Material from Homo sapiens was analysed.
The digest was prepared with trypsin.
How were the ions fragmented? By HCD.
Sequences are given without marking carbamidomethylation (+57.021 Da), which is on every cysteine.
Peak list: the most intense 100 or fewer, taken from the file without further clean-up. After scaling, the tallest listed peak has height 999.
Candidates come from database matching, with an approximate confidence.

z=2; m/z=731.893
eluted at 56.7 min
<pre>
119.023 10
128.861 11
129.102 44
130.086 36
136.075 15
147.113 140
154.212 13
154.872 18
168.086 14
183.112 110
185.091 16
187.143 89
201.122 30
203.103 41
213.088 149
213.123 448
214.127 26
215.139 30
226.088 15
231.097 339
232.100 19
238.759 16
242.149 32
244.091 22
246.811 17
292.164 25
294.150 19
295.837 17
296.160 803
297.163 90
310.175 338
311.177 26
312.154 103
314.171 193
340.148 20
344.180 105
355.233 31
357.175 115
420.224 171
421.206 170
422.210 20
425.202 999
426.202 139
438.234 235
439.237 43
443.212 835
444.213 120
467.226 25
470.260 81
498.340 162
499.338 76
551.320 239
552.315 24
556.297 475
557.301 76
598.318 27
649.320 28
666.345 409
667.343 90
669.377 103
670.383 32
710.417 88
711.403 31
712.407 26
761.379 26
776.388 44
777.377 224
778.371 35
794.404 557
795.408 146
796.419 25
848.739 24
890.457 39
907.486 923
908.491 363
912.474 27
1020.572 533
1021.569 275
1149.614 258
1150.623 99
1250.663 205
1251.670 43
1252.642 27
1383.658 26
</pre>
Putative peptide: [Acetyl]-AVTEILQDIQYK (confidence 0.99)
Modified residues: acetylation on the N-terminus | Formula: C66H107N15O22 | Calculated mass: 1461.7715 Da | Matched intensity: 92% | Bond coverage: 10 of 11 | Stretches of unproven order: A1-V2
Annotation: 129.102 = y1-H2O, 130.086 = y1-NH3, 136.075 = Imm-Y, 147.113 = y1, 183.112 = VT-H2O internal, 201.122 = VT internal, 203.103 = TE-CO internal, 213.088 = TE-H2O internal, 213.123 = b2, 214.127 = b2 13C, 231.097 = TE internal, 232.100 = TE internal 13C, 242.149 = LQ internal, 244.091 = QD internal, 292.164 = y2-H2O, 296.160 = b3-H2O, 297.163 = b3-H2O 13C, 310.175 = y2, 311.177 = y2 13C, 314.171 = b3, 344.180 = TEI internal, 355.233 = ILQ internal, 357.175 = LQD internal, 420.224 = y3-H2O, 421.206 = y3-NH3, 422.210 = y3-NH3 13C, 425.202 = b4-H2O, 426.202 = b4-H2O 13C, 438.234 = y3, 439.237 = y3 13C, 443.212 = b4, 444.213 = b4 13C, 470.260 = ILQD internal, 551.320 = y4, 556.297 = b5, 557.301 = b5 13C, 649.320 = y5-NH3, 666.345 = y5, 667.343 = y5 13C, 669.377 = b6, 670.383 = b6 13C, 776.388 = y6-H2O, 777.377 = y6-NH3, 794.404 = y6, 795.408 = y6 13C, 890.457 = y7-NH3, 907.486 = y7, 908.491 = y7 13C, 912.474 = b8, 1020.572 = y8, 1021.569 = y8 13C, 1149.614 = y9, 1150.623 = y9 13C, 1250.663 = y10, 1251.670 = y10 13C